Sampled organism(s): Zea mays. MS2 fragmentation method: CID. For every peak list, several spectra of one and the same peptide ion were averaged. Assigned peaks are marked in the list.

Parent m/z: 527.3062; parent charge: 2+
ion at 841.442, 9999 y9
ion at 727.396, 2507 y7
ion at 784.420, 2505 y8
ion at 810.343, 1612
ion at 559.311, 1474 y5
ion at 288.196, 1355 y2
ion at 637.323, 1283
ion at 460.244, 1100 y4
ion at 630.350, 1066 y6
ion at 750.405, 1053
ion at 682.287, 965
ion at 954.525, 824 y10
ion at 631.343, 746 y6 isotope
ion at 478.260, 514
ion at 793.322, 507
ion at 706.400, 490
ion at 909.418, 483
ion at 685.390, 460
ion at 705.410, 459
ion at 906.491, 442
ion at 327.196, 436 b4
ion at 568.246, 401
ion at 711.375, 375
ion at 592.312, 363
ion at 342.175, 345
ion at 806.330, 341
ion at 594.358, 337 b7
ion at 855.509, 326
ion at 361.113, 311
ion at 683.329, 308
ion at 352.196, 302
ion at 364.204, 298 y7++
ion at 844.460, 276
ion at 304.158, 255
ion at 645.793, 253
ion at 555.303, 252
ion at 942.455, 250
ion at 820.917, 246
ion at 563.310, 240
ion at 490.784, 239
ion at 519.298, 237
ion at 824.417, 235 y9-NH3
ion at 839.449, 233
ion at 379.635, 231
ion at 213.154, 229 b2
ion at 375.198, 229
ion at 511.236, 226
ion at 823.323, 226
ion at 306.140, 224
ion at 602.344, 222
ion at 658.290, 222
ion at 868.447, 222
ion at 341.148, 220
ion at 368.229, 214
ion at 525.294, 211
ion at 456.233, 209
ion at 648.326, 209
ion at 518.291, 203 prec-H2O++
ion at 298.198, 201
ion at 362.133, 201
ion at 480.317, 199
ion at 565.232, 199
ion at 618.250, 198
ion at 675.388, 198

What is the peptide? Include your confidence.
VLGGPAVGDIR
P(correct): 0.99
Close rivals: none in contention